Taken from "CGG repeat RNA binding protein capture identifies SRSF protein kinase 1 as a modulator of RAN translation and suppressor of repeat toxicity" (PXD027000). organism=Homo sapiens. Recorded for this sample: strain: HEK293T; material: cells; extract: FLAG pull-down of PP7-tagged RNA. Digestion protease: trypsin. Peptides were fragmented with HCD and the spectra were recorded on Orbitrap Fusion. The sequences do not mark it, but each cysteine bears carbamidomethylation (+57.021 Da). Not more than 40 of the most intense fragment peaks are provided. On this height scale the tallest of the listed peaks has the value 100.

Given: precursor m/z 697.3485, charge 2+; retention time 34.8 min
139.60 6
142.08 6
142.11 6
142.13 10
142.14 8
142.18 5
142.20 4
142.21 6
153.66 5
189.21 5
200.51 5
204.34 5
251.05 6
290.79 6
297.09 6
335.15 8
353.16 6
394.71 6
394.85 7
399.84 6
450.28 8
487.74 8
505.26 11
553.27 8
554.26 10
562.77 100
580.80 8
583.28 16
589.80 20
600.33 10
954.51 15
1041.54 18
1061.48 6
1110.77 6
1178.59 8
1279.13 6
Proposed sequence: SQHSGNAQVTQTK(+8) (likely)
Identified fragments: 954.51 = y_9; 1041.54 = y_10; 1178.59 = y_11; 589.80 = y_11²⁺; 353.16 = b_3; 580.80 = y_11-H2O²⁺; 335.15 = b_3-H2O